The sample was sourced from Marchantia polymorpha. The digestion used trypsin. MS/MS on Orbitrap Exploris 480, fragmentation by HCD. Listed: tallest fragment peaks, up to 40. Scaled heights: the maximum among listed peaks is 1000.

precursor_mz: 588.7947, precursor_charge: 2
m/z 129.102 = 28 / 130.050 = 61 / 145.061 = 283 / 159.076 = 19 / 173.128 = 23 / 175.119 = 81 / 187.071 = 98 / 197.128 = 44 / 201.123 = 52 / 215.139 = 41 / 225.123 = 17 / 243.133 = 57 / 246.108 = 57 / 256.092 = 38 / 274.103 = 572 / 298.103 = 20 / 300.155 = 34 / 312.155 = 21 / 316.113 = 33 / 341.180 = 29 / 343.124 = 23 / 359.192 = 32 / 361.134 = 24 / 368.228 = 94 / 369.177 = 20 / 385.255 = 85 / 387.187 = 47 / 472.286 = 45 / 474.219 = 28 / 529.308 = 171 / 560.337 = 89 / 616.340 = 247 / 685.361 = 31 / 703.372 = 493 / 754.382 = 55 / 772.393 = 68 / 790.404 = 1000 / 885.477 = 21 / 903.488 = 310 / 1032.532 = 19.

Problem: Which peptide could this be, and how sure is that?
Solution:
* SGELSSSGSPLR, 99%

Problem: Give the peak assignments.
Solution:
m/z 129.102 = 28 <?> / 130.050 = 61 <?> / 145.061 = 283 <b2+> / 159.076 = 19 <int(GE-CO)> / 173.128 = 23 <int(LS-CO)> / 175.119 = 81 <y1+> / 187.071 = 98 <int(GE)> / 197.128 = 44 <?> / 201.123 = 52 <int(LS)> / 215.139 = 41 <int(EL-CO)> / 225.123 = 17 <int(EL-H2O)> / 243.133 = 57 <int(EL)> / 246.108 = 57 <a3+> / 256.092 = 38 <b3-H2O+> / 274.103 = 572 <b3+> / 298.103 = 20 <?> / 300.155 = 34 <int(GEL)> / 312.155 = 21 <?> / 316.113 = 33 <?> / 341.180 = 29 <?> / 343.124 = 23 <?> / 359.192 = 32 <a4+> / 361.134 = 24 <?> / 368.228 = 94 <y3-NH3+> / 369.177 = 20 <b4-H2O+> / 385.255 = 85 <y3+> / 387.187 = 47 <b4+> / 472.286 = 45 <y4+> / 474.219 = 28 <b5+> / 529.308 = 171 <y5+> / 560.337 = 89 <?> / 616.340 = 247 <y6+> / 685.361 = 31 <y7-H2O+> / 703.372 = 493 <y7+> / 754.382 = 55 <?> / 772.393 = 68 <y8-H2O+> / 790.404 = 1000 <y8+> / 885.477 = 21 <y9-H2O+> / 903.488 = 310 <y9+> / 1032.532 = 19 <y10+>.

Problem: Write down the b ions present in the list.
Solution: b2, b3, b4 and b5.

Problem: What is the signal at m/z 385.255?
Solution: It is y3+ at m/z 385.255: the last 3 residues (PLR), charge 1+.

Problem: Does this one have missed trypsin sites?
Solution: None.